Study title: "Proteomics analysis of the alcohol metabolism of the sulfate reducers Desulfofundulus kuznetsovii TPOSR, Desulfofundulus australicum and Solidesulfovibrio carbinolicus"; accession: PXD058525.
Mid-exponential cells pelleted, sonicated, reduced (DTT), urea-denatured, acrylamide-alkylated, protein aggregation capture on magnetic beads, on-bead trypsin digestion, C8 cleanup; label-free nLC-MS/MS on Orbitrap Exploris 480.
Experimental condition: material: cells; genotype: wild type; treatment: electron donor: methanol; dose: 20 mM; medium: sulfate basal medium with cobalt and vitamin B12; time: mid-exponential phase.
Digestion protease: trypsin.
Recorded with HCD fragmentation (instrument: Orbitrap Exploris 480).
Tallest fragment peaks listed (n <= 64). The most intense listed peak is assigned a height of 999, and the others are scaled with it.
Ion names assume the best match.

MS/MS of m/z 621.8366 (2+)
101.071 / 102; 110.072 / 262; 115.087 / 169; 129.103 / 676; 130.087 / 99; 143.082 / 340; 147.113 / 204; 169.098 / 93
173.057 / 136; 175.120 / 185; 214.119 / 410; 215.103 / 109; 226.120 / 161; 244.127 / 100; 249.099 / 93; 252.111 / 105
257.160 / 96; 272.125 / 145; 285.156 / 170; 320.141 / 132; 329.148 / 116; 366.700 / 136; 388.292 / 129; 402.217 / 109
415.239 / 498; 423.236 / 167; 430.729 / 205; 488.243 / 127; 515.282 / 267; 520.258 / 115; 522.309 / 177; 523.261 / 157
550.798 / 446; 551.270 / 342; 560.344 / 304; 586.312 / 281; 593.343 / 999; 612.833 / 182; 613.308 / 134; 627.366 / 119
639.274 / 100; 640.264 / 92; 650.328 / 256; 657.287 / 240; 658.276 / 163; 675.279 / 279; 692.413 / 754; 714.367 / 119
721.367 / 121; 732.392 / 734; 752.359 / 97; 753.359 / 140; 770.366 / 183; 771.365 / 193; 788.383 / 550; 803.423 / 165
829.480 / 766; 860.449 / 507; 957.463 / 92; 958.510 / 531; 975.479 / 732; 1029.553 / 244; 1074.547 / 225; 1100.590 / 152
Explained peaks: 175.120 [y1+] | 423.236 [y3+] | 522.309 [y4+] | 593.343 [y5+] | 692.413 [y6+] | 829.480 [y7+] | 415.239 [y7++] | 958.510 [y8+] | 1029.553 [y9+] | 515.282 [y9++] | 1100.590 [y10+] | 550.798 [y10++] | 586.312 [y11++] | 143.082 [b2+] | 214.119 [b3+] | 285.156 [b4+] | 650.328 [b7+] | 721.367 [b8+] | 115.087 [a2+] | 257.160 [a4+] | 612.833 [prec-H2O++] | 272.125 [int(AAE)] | 110.072 [imm(H)]
Candidate peptides: {"AAAAEHVAVTFR": "firm"}
PTMs: none; Formula: C55H87N17O16; Calculated monoisotopic mass: 1241.6517 Da; Mass error: +5.6 ppm; Bond coverage: 10 of 11; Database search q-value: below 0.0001; Protein: D-lactate dehydrogenase (cytochrome) (C3Y92_11995, A0A4P6HL31); Location: 69-80; Observed mass: 1241.659 Da